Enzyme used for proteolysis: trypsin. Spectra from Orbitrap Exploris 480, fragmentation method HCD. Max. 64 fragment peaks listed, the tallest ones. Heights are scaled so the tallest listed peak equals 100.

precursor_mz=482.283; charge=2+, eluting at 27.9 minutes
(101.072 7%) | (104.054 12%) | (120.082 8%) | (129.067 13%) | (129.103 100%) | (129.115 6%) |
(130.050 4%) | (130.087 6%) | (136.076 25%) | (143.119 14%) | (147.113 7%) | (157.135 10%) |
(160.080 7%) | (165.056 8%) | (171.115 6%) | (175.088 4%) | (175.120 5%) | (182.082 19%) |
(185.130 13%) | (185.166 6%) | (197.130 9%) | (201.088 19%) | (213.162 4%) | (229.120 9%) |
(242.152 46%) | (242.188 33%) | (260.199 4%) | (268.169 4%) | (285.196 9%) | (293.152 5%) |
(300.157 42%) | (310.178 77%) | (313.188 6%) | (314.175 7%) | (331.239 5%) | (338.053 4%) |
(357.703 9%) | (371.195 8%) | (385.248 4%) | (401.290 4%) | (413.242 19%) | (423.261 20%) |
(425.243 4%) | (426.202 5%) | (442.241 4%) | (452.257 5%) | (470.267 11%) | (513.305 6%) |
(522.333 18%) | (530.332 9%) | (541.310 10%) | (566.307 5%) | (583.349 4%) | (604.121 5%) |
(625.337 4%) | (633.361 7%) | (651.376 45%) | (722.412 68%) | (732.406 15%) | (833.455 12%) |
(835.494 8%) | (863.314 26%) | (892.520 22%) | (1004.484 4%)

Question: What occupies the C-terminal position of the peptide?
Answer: Tyrosine, Y.

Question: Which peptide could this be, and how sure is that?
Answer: AGLAEVIKY
Posterior probability: 0.99

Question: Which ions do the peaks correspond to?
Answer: y2 at 310.178, y6 at 722.412, b3 at 242.152, y5 at 651.376, AEV internal at 300.157, IK internal at 242.188, immonium Y at 136.076, y8 at 892.520, y3 at 423.261, LAEV internal at 413.242, AE internal at 201.088, y1 at 182.082, y4 at 522.333, GL-CO internal at 143.119, b2 at 129.067, LA internal at 185.130, b6 at 541.310, LA-CO internal at 157.135, a4 at 285.196, EV internal at 229.120, y7 at 835.494, GLAE internal at 371.195, a2 at 101.072, y5-H2O at 633.361, LAE internal at 314.175, VI-CO internal at 185.166, b4 at 313.188, a6 at 513.305, GL internal at 171.115, y2-NH3 at 293.152, VI internal at 213.162

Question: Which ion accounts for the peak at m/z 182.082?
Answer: The peak at m/z 182.082 is the ion y1, which here means the last residue (Y), charge 1+.

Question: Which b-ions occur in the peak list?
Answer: b2, b3, b4 and b6.

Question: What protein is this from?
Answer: 3-dehydroquinate synthase (aroB, A0A6N7IQ71, Desulfofundulus thermobenzoicus), residues 181 to 189; the same sequence is also encoded elsewhere (other genes: 1).